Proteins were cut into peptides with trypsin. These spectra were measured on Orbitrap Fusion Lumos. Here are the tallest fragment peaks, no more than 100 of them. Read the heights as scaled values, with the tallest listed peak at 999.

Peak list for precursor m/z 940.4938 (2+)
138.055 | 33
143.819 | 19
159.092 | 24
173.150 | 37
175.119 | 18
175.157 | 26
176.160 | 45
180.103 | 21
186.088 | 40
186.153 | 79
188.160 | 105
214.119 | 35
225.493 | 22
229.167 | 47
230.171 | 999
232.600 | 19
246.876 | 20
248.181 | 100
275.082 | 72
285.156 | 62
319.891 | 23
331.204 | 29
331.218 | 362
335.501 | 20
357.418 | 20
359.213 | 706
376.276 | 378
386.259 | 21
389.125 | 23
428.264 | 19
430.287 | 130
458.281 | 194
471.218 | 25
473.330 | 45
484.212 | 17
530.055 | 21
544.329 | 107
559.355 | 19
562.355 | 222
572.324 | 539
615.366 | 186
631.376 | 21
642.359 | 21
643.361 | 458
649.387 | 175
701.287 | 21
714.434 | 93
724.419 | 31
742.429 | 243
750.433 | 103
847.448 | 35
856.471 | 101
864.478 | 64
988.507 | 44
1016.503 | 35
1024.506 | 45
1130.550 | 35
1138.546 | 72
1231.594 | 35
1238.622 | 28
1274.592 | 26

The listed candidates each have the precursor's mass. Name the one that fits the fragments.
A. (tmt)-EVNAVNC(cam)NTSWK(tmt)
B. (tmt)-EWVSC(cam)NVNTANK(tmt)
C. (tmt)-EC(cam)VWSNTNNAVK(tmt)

The answer is A. How many b and y ions does each candidate match? 16 for A, 2 for B and 2 for C.

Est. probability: 99%
Peak annotations: 230.171 -> intact tag, 359.213 -> b1, 572.324 -> b3, 643.361 -> b4, 376.276 -> y1, 331.218 -> a1, 742.429 -> b5, 562.355 -> y2, 458.281 -> b2, 615.366 -> a4, 649.387 -> y3, 430.287 -> a2, 544.329 -> a3, 750.433 -> y4, 856.471 -> b6, 714.434 -> a5, 275.082 -> int. NC(cam), 1138.546 -> y7, 864.478 -> y5, 285.156 -> int. VNA, 1024.506 -> y6, 988.507 -> a7, 186.088 -> int. NA, 214.119 -> int. VN, 1130.550 -> b8, 1016.503 -> b7, 847.448 -> y5-17, 1231.594 -> b9, 724.419 -> b5-18, 159.092 -> imm. W, 389.125 -> int. NC(cam)N, 631.376 -> y3-18